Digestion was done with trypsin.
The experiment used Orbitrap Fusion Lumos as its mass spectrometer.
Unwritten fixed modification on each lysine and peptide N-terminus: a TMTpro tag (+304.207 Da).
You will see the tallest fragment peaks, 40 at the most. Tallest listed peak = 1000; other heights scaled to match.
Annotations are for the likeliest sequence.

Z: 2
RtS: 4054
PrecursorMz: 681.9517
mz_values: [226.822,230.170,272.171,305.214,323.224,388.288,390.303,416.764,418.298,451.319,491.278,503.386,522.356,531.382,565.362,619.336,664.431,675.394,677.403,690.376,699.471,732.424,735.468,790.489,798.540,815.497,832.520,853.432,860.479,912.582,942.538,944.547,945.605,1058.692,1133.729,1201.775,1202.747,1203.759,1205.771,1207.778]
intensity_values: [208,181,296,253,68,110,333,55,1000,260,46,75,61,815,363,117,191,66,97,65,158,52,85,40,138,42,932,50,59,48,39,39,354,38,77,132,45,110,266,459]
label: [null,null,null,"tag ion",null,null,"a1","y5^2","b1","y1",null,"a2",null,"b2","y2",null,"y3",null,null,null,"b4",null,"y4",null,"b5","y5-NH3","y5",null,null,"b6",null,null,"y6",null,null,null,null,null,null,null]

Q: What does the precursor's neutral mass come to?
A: 1361.889 Da = 2 × (m/z − 1.00728).

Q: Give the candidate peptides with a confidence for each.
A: ILPAVNK
How sure: confident, 99%